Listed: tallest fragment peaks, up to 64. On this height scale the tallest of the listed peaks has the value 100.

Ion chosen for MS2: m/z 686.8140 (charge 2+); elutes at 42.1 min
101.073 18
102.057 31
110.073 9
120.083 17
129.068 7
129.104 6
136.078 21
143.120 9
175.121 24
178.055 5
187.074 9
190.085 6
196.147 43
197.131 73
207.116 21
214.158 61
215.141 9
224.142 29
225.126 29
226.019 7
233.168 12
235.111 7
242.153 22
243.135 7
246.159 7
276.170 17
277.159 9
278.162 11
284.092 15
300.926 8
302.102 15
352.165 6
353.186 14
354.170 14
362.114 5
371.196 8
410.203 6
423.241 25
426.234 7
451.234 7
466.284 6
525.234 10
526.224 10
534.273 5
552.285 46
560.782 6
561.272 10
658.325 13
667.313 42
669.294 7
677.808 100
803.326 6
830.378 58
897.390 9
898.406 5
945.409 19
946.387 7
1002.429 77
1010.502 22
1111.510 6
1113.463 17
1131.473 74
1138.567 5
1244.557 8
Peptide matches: {"QLEGDYDEFTR": 0.99}
Bond coverage: 10 of 10; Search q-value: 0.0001; Neutral mass: 1371.613 Da; Residues whose order the peaks leave open: none
Annotated peaks:
a1	101.073
immonium E	102.057
immonium F	120.083
immonium Y	136.078
y1	175.121
internal EG	187.074
a2	214.158
internal LE-CO	215.141
b2-H2O	224.142
b2-NH3	225.126
b2	242.153
internal LE	243.135
y2	276.170
internal EGD-H2O	284.092
internal EGD	302.102
b3-H2O	353.186
b3-NH3	354.170
b3	371.196
y3	423.241
b5-H2O	525.234
b5-NH3	526.224
y4-H2O	534.273
y4	552.285
y5	667.313
prec-H2O^2	677.808
b7-H2O	803.326
y6	830.378
y7	945.409
y8	1002.429
y9-H2O	1113.463
y9	1131.473
y10	1244.557

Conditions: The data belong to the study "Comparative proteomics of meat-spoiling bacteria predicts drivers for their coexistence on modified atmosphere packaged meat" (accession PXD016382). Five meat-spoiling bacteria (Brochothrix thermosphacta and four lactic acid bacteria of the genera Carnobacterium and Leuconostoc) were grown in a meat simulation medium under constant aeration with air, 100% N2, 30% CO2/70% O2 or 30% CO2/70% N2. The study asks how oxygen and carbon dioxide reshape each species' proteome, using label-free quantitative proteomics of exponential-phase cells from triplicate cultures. Conditions of this sample: material: bacterial cells; medium: meat simulation medium; time: exponential growth phase. Digestion protease: trypsin. Instrument: Q Exactive HF-X (fragmentation by HCD).